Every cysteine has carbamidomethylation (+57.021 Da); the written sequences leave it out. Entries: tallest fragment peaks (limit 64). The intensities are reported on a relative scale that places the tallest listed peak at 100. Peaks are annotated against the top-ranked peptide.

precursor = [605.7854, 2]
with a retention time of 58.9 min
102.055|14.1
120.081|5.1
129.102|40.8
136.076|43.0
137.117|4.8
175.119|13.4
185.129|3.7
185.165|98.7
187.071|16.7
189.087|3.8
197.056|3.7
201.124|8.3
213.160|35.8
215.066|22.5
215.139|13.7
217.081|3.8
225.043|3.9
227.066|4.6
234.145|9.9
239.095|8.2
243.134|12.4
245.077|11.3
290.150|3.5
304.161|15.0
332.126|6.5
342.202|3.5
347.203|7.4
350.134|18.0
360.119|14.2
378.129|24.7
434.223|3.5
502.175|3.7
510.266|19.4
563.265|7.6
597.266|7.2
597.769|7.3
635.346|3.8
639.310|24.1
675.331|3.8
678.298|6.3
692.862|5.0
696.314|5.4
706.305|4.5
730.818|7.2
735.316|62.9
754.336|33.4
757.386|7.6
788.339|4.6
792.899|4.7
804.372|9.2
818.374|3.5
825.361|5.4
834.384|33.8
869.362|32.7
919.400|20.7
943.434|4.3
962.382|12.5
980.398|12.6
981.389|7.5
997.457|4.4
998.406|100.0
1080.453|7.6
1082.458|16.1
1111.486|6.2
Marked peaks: 102.055: imm(E), 136.076: imm(Y), 175.119: y1, 185.165: a2, 213.160: b2, 215.139: IE-CO internal, 217.081: ED-CO internal, 227.066: ED-H2O internal, 243.134: IE internal, 245.077: ED internal, 342.202: b3, 347.203: y3, 510.266: y4, 597.266: prec-NH3++, 597.769: prec-NH3++ 13C, 639.310: y5, 754.336: y6, 869.362: y7, 980.398: y8-H2O, 998.406: y8, 1111.486: y9
First choice: VIEDN(deam)EYTAR (prob. 0.99)
Modifications: deamidation on N5
Elemental formula: C51H79N13O21
Theoretical neutral mass: 1209.5513 Da
Matched intensity: 52%
Bond coverage: 8 of 9
Precursor neutral mass: 1209.556 Da
Residues whose order the peaks leave open: T8-A9

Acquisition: The biological material was derived from Homo sapiens. Sample conditions: material: FFPE prostate tissue; extract: whole cell protein extract; method: super-SILAC spike-in, SAX fractionation, Q Exactive. Protease for the digest: trypsin. Fragmentation was done with HCD.